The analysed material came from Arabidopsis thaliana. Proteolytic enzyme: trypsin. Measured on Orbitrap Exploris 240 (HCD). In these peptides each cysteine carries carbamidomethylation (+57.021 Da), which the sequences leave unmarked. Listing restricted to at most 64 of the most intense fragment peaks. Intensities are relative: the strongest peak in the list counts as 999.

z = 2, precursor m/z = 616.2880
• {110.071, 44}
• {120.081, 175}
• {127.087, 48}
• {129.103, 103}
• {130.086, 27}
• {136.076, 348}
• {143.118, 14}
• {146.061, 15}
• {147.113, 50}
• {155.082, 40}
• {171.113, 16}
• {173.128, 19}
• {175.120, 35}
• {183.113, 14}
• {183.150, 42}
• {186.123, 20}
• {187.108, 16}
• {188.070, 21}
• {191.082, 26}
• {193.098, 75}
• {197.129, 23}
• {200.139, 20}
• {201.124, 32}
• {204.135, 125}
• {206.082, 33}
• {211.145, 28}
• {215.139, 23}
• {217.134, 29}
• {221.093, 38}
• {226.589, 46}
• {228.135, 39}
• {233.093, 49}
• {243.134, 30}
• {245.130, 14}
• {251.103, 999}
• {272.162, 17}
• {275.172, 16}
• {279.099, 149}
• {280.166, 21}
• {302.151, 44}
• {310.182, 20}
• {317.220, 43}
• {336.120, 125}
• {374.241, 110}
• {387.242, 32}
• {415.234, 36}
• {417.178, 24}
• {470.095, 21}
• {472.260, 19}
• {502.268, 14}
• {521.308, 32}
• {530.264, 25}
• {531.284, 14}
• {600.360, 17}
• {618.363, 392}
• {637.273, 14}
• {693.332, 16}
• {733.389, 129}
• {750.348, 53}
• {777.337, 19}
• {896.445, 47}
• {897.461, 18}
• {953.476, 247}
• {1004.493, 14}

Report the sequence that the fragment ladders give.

Precursor (2+) at m/z 616.2880: neutral mass 1230.561 Da.

Series: y; read from: C-terminus; start: water plus a proton (19.018):
y1 147.113: +128.095 = K
y2 204.135: +57.022 = G
y3 317.220: +113.085 = L/I
y4 374.241: +57.021 = G
y5 521.308: +147.067 = F
y6 618.363: +97.055 = P
y7 733.389: +115.026 = D
y8 896.445: +163.056 = Y
y9 953.476: +57.031 = G
Gap between the last y ion and the whole peptide (MH+): 278.09 = a mass that would fit D + Y, or F + M, or M + M(+15.99)

Starting from a proton (1.007), the b series reads from the N-terminus:
b2 279.099: +278.092 = a mass that would fit D + Y, or F + M, or M + M(+15.99)
b3 336.120: +57.021 = G

Result: [gap 278.092]GYDPFGLGK, incomplete where a mass is shown. L stands for leucine or isoleucine, which have the same mass.

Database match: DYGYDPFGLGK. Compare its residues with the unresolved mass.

DY weighs 278.090, for the gap of 278.092.
Total: 1230.556 Da calculated, 1230.561 Da from the precursor.

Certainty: secure
Annotated peaks: 147.11 y1 | 204.14 y2 | 317.22 y3 | 374.24 y4 | 521.31 y5 | 618.36 y6 | 733.39 y7 | 896.45 y8 | 953.48 y9 | 279.10 b2 | 336.12 b3 | 129.10 y1-H2O | 130.09 y1-NH3 | 186.12 y2-H2O | 187.11 y2-NH3 | 251.10 a2 | 143.12 int. GL-CO | 171.11 int. GL | 193.10 int. YG-CO | 217.13 int. PF-CO | 221.09 int. YG | 228.14 int. GLG | 245.13 int. PF | 302.15 int. PFG | 415.23 int. PFGL | 417.18 int. DPFG | 472.26 int. PFGLG | 120.08 imm F | 136.08 imm Y